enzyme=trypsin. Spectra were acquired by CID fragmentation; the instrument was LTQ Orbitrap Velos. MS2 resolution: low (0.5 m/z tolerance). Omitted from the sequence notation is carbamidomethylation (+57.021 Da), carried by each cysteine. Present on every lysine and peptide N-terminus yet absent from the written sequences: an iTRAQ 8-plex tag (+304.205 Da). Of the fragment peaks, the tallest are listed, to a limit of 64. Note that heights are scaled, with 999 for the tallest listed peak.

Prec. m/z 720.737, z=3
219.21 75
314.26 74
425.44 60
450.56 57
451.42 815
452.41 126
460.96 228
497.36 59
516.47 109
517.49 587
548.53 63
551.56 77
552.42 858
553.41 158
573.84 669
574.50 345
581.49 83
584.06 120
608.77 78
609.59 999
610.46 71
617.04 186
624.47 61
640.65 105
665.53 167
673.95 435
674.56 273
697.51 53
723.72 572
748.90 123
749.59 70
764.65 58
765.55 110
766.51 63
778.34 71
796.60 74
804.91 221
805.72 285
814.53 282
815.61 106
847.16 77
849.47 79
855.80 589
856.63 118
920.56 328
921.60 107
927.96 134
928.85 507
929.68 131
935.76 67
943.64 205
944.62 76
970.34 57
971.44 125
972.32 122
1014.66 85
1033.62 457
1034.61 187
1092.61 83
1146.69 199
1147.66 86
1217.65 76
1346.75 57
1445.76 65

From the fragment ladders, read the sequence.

Precursor m/z 720.737 at 3+ works out to 2159.189 Da neutral mass.

y series, read from the C-terminus, beginning at water plus a proton (19.018):
y1 451.42: +432.40 = K(+304.21)
y2 552.42: +101.00 = T
y4 814.53: +262.11 = possibly D + F, or D + M(+15.99), or M + M, or V + Y
y5 943.64: +129.11 = E
y6 1014.66: +71.02 = A
MH+ - last y ion: 1145.54 = a gap, left open

b ladder (N-terminus first), start = proton (1.007):
b? 778.34: +777.33 = a gap, left open
b? 849.47: +71.13 = A
b? 920.56: +71.09 = A
b? 1033.62: +113.06 = L/I
b? 1146.69: +113.07 = L/I
b? 1217.65: +70.96 = A
b? 1346.75: +129.10 = E
b? 1445.76: +99.01 = V
What remains between the final b ion and the whole peptide (MH+, less water)? 696.43 = a gap, left open

From b 1445.76, y 552.42 and the neutral mass: 163.02 = Y

Result: [777.33 Da]AALLAEVYTK, incomplete where a mass is shown. L stands for leucine or isoleucine, which have the same mass.

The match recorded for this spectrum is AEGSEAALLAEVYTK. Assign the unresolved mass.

Gap 777.33 -> [iTRAQ8plex]-AEGSE (777.381)
The whole peptide comes to 2159.194 Da, against 2159.189 measured.

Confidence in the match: 0.99
What each peak is: 609.59 b_10(2+), 552.42 y_2, 451.42 y_1, 573.84 b_9(2+), 855.80 b_14(2+), 517.49 b_8(2+), 723.72 b_12(2+), 1033.62 b_8, 673.95 b_11(2+), 920.56 b_7, 814.53 y_4, 460.96 b_7(2+), 804.91 b_13(2+), 943.64 y_5, 1146.69 b_9, 1034.61 b_8+i, 553.41 y_2+i, 452.41 y_1+i, 921.60 b_7+i, 815.61 y_4+i, 1147.66 b_9+i, 1014.66 y_6, 849.47 b_6, 1217.65 b_10, 944.62 y_5+i, 796.60 y_4-H2O, 778.34 b_5, 1445.76 b_12, 1346.75 b_11, 697.51 y_3-H2O